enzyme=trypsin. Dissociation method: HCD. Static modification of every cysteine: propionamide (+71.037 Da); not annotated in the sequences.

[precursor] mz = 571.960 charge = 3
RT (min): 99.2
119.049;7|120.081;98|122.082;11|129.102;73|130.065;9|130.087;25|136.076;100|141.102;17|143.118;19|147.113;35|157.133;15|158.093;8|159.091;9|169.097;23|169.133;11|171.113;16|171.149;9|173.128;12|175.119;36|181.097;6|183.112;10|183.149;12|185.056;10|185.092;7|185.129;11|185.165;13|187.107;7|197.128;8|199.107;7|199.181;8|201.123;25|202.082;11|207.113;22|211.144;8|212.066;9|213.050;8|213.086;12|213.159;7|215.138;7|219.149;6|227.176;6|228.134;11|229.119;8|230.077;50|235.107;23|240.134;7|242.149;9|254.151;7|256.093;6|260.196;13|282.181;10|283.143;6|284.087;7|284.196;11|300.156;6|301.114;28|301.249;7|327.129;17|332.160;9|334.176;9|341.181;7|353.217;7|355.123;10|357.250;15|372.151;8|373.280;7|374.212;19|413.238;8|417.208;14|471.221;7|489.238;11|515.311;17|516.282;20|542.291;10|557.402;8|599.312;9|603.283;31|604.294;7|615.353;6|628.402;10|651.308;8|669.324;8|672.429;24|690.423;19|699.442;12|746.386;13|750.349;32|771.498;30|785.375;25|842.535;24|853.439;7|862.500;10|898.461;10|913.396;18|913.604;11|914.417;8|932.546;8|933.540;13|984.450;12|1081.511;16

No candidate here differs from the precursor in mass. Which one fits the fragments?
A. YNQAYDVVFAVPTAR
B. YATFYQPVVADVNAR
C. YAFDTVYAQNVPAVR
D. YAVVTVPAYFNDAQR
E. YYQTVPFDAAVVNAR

D, which is YAVVTVPAYFNDAQR.

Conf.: 0.99
Fragment assignments:
- immonium Y, 136.08
- immonium F, 120.08
- y(1), 175.12
- y(6), 750.35
- y(5), 603.28
- NDA internal, 301.11
- b(2), 235.11
- a(2), 207.11
- b(5)-H2O, 516.28
- y(3), 374.21
- y(9), 1081.51
- y(8), 984.45
- y(4), 489.24
- b(3), 334.18
- PAY internal, 332.16
- y(1)-NH3, 158.09
- b(6)-H2O, 615.35
Probably co-isolated: GILLFGPPGSGK (2+), giving y(1) 147.11, b(2) 171.11, b(3) 284.20, y(6) 542.29, y(7) 599.31, y(8) 746.39